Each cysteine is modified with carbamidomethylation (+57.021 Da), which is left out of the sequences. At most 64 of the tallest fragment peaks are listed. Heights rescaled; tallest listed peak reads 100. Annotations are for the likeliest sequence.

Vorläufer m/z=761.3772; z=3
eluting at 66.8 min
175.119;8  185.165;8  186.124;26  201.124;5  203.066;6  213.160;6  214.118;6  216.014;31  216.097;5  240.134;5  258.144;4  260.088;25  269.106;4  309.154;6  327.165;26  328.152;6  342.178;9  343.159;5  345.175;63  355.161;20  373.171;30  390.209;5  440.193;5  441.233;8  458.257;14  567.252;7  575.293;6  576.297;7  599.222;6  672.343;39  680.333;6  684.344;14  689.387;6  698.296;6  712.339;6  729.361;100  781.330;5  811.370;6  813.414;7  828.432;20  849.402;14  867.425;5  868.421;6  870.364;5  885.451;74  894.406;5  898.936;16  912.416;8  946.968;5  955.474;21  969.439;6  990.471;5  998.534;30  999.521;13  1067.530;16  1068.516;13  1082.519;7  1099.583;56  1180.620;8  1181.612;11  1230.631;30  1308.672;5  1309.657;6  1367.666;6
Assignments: y1 175.119; y3 390.209; y5 575.293; y6 672.343; y7 729.361; y8 828.432; y9 885.451; y10 998.534; y11 1099.583; y12 1230.631; y13^2 684.344; y16^2 849.402; y17^2 898.936; y18^2 955.474; b2 203.066; b3 260.088; b4 373.171; b19^2 946.968; y7-17 712.339; y9-17 868.421; b4-18 355.161; a4 345.175; int. IV-28 185.165; int. VT 201.124; int. IV 213.160; int. GVG 214.118; int. TN 216.097; int. HM 269.106
Top candidate: SN[Deamidated]GIIVTNDHMTLGVGPGQTNR
Certainty: 0.98
PTMs: deamidation on N2 | Molecular formula: C94H156N30O34S | Precursor mass error: -1.0 ppm | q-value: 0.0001 | Protein match: Bifunctional purine biosynthesis protein PurH (purH, Q8DWK8) | Residues: 418-439 | Observed mass: 2281.110 Da | Residues whose order the peaks leave open: S1-N2, T7-D9, G18-Q19, T20-N21

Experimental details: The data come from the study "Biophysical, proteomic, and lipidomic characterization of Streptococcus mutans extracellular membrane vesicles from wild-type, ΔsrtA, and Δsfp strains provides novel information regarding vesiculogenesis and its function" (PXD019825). Species sampled: Streptococcus mutans serotype C. The peptides result from digestion with trypsin. MS/MS acquired on Q Exactive HF.